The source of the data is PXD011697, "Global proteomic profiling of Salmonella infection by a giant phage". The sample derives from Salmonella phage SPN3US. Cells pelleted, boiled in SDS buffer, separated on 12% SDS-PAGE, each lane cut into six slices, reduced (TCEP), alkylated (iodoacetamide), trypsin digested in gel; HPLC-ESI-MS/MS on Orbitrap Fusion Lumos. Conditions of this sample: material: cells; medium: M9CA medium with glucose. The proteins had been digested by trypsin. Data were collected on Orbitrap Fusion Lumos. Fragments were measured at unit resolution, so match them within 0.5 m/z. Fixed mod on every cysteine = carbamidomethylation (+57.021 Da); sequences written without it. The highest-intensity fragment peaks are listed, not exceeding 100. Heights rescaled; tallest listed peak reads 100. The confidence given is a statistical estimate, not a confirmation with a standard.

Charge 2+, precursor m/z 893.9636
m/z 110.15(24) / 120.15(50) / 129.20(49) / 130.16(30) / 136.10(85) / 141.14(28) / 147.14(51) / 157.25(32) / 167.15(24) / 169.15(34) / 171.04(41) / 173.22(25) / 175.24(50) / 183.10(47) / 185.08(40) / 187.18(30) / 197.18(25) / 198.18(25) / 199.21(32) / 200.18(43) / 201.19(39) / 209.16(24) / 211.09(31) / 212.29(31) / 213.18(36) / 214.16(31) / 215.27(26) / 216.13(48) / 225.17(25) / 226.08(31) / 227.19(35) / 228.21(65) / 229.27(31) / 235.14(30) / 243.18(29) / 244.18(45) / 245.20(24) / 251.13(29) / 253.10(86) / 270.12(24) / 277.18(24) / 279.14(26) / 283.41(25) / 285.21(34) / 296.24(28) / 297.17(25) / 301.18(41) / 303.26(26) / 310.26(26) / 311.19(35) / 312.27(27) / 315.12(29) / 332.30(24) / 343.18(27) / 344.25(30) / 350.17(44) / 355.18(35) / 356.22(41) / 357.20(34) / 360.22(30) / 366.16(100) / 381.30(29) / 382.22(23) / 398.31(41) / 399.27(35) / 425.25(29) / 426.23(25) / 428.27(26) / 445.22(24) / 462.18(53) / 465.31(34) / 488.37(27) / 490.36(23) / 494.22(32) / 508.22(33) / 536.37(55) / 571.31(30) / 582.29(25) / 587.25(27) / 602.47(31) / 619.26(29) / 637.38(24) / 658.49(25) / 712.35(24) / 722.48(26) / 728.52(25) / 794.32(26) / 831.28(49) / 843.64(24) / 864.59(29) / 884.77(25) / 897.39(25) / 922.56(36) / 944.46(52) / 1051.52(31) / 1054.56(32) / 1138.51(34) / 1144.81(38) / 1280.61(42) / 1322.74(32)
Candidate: DHLVATVETYAPLMAR
Confidence in the match: 99%
Competing matches: nothing close
PTMs: none
Theoretical neutral mass: 1785.9084 Da
Bonds covered: 11 of 15
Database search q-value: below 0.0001
Fragment annotation: [(175.24, "y_1 +R"), (490.36, "y_4 +LMA"), (587.25, "y_5 +P"), (658.49, "y_6 +A"), (922.56, "y_8 +TY"), (1051.52, "y_9 +E"), (1322.74, "y_12 +ATV"), (253.10, "b_2 +DH"), (366.16, "b_3 +L"), (465.31, "b_4 +V"), (536.37, "b_5 +A"), (637.38, "b_6 +T"), (228.21, "y_2-H2O"), (235.14, "b_2-H2O"), (619.26, "b_6-H2O"), (225.17, "a_2"), (110.15, "H immonium"), (136.10, "Y immonium")]